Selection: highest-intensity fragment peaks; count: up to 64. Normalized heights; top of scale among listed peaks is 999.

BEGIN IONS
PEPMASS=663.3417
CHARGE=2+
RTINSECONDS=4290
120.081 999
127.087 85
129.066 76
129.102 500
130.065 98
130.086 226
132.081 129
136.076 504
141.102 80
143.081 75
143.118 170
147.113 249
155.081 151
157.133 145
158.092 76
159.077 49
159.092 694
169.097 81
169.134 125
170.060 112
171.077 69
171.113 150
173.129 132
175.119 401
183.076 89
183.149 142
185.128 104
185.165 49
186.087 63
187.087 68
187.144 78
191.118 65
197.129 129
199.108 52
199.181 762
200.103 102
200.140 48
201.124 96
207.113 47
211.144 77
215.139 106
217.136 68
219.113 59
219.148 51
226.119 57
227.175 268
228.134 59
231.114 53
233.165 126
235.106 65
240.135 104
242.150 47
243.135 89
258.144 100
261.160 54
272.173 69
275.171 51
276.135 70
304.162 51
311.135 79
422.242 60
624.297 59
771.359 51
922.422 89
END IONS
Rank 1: LLEAQFSDFQK
Posterior probability: 99%
Modified residues: none
Chemical formula: C61H92N14O19
Monoisotopic mass: 1324.6663 Da
Bonds covered: 6 of 10
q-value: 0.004
Observed mass: 1324.669 Da
Interpreted peaks: 120.081: F immonium; 199.181: a2; 129.102: y1-H2O; 227.175: b2; 147.113: y1; 130.086: y1-NH3; 258.144: y2-NH3; 422.242: y3; 624.297: y5; 771.359: y6; 275.171: y2

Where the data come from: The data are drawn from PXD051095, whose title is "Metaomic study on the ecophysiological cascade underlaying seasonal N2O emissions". Digest: trypsin. The mass spectrometer used was Q Exactive Plus, with HCD as the fragmentation method.